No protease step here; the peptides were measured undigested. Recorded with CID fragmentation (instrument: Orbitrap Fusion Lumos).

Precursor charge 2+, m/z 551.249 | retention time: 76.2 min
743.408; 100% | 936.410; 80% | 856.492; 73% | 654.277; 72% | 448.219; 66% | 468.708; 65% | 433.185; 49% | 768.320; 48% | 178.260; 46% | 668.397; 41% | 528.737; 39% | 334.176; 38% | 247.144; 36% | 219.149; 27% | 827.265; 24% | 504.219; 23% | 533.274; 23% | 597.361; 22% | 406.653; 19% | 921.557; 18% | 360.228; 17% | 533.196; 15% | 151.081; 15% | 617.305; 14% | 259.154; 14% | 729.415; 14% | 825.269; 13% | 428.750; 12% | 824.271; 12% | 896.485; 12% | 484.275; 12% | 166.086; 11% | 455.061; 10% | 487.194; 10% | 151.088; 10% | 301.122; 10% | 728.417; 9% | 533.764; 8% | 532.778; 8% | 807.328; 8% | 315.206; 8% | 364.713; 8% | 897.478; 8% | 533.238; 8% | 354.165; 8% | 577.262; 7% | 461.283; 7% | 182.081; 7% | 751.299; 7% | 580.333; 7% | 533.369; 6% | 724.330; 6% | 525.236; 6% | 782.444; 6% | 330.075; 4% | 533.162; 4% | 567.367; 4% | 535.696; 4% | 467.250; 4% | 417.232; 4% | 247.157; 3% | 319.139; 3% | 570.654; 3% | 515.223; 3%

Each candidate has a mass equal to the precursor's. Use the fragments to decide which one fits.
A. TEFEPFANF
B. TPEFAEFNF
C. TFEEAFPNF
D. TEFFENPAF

Result: D, TEFFENPAF.

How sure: 0.99
Peak labels: y1 (166.086), y3 (334.176), y4 (448.219), b4 (525.236), y5 (577.262), b5 (654.277), y6 (724.330), b6-NH3 (751.299), b6 (768.320), b8 (936.410)
Likely co-fragmented peptide: VFLPIHITY [z=2] - y1 (182.081), b2 (247.144), b3 (360.228), y4 (533.274), y6 (743.408), y7 (856.492), b8 (921.557)